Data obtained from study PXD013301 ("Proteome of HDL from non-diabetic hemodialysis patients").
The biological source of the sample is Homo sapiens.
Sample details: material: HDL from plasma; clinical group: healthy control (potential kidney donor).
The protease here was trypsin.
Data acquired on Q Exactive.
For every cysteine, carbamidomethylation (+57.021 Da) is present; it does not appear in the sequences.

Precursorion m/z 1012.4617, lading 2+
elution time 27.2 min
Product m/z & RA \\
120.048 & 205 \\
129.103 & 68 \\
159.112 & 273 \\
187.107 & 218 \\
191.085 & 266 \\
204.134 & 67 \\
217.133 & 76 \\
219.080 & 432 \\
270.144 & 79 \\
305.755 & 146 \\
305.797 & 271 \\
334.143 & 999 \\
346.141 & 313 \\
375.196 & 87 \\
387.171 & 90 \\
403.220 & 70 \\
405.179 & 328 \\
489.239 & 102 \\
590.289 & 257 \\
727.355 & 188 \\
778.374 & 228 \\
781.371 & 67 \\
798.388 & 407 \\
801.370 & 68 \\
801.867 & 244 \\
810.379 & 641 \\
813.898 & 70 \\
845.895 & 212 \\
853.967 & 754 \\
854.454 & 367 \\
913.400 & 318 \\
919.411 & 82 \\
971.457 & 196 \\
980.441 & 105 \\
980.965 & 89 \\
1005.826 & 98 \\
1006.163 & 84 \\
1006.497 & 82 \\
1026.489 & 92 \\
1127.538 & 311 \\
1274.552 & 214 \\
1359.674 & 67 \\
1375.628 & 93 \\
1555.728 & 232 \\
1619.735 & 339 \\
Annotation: 129.10: y1-H2O, 159.11: a2, 187.11: b2, 191.09: internal M(ox)A-CO, 204.13: y2, 219.08: internal M(ox)A, 270.14: b3-CH4SO, 334.14: b3, 375.20: y4, 387.17: b4-H2O, 405.18: b4, 489.24: y5, 590.29: y6, 727.36: y7, 778.37: y15-CH4SO 2+, 781.37: y8-NH3, 798.39: y8, 801.37: y15-H2O 2+, 801.87: y15-NH3 2+, 810.38: y15 2+, 813.90: y16-CH4SO 2+, 845.90: y16 2+, 913.40: y9, 919.41: y17 2+, 1026.49: y10, 1127.54: y11, 1375.63: y13, 1619.74: y15
ID: SVM(ox)APFTM(ox)TIDAHTNGNGK, 0.99
PTMs: oxidation on M3 and oxidation on M8
Formula: C84H134N24O30S2
Calculated mass: 2022.9139 Da
Error: -2.5 ppm
Share of listed intensity explained: 66%